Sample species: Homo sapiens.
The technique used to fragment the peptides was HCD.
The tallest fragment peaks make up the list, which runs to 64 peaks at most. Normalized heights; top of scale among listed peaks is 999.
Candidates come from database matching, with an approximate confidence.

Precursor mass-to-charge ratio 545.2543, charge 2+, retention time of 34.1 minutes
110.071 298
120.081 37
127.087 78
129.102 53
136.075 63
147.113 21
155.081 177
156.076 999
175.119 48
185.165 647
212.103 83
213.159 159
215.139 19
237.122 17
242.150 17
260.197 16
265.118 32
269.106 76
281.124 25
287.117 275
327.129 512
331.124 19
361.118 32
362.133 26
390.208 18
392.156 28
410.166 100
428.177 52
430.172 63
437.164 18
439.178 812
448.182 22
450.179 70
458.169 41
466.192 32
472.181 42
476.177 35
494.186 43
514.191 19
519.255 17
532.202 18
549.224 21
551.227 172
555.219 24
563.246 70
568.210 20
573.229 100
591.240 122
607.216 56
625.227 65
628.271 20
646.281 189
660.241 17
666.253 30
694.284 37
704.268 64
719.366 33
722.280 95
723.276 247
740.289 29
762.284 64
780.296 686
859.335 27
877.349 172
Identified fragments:
* 110.071 = immonium H
* 127.087 = internal-PG-CO
* 136.075 = immonium Y
* 155.081 = internal-PG
* 156.076 = y1+
* 185.165 = a2+
* 212.103 = internal-PGG
* 213.159 = b2+
* 237.122 = internal-TY-CO
* 265.118 = internal-TY
* 269.106 = y2-H2O+
* 287.117 = y2+
* 327.129 = internal-PGGD
* 331.124 = internal-GGDT
* 428.177 = internal-PGGDT
* 430.172 = y8-H2O++
* 437.164 = internal-GDTY
* 439.178 = y8++
* 450.179 = y3+
* 551.227 = y4+
* 591.240 = internal-PGGDTY
* 666.253 = y5+
* 723.276 = y6+
* 762.284 = y7-H2O+
* 780.296 = y7+
* 859.335 = y8-H2O+
* 877.349 = y8+
Peptide matches:
#1 VLPGGDTYMH [0.99]
Modified residues: none
Chemical formula: C48H72N12O15S
Precursor error: -1.9 ppm
Cleavages seen: 8 of 9
Protein match: Anthrax toxin receptor 1 (ANTXR1, Q9H6X2)
Organism: Homo sapiens
Neutral mass: 1088.494 Da
Stretches of unproven order: V1-L2